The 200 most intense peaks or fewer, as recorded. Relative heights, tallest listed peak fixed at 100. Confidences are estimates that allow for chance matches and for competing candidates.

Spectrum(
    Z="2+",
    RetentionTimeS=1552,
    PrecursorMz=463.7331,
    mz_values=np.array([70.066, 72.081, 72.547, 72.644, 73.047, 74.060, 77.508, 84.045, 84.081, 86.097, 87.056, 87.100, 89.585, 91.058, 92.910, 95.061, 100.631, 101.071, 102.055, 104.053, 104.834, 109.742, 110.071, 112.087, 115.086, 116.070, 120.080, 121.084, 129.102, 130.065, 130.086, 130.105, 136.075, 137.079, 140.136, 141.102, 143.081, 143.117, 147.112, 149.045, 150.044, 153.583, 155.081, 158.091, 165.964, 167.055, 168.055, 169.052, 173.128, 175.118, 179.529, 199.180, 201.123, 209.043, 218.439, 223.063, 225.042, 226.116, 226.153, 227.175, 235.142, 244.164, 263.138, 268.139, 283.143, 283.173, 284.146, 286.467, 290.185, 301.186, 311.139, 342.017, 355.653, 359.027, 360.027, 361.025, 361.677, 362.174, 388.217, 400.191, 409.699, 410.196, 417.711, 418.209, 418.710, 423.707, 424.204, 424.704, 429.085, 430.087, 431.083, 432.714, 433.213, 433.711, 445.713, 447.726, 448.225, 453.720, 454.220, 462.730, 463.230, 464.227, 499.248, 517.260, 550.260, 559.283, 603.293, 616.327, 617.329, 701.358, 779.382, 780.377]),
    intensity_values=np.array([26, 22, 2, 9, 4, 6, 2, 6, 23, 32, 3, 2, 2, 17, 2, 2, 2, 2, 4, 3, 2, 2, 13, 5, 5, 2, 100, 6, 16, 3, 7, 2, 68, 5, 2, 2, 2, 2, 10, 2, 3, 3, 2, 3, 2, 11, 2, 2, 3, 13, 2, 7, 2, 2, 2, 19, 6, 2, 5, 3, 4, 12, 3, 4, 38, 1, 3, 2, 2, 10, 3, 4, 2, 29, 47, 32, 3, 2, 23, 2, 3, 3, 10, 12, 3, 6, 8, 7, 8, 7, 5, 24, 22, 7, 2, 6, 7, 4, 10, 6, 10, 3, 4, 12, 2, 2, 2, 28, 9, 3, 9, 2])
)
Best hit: FYVESGPK, 99%
Modifications: none
Molecular formula: C44H63N9O13
Bonds covered: 7 of 7
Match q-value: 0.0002
From protein: Putative Patatin-like phospholipase (NITMOv2_3043, A0A0K2GER8)
Position in protein: 71-78
Species: Nitrospira moscoviensis
Measured neutral mass: 925.452 Da
Order taken from the database: none
Assigned peaks:
147.11	y1
244.16	y2
301.19	y3
388.22	y4
517.26	y5
616.33	y6
779.38	y7
311.14	b2
129.10	y1-H2O
130.09	y1-NH3
226.15	y2-H2O
283.17	y3-H2O
499.25	y5-H2O
283.14	a2
155.08	internal GP
235.14	internal YV-CO
263.14	internal YV
70.07	imm(P)
72.08	imm(V)
84.05	imm(E-H2O)
84.08	imm(K-NH3)
102.06	imm(E)
120.08	imm(F)
136.08	imm(Y)
121.08	imm(F) 13C
130.11	y1-H2O 13C
137.08	imm(Y) 13C
284.15	a2 13C
617.33	y6 13C

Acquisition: Material from Nitrospira moscoviensis was analysed. Recorded for this sample: run type: fraction series; strain: M-1; genome: NZ_CP011801.1; material: cells; medium: NOB mineral salts medium with nitrite; setting: membrane bioreactor, steady state; extract: soluble protein fraction, high pH reversed-phase fractionated; fraction: high pH fraction 3. The peptides come from proteins digested with trypsin. The experiment used Q Exactive as its mass spectrometer.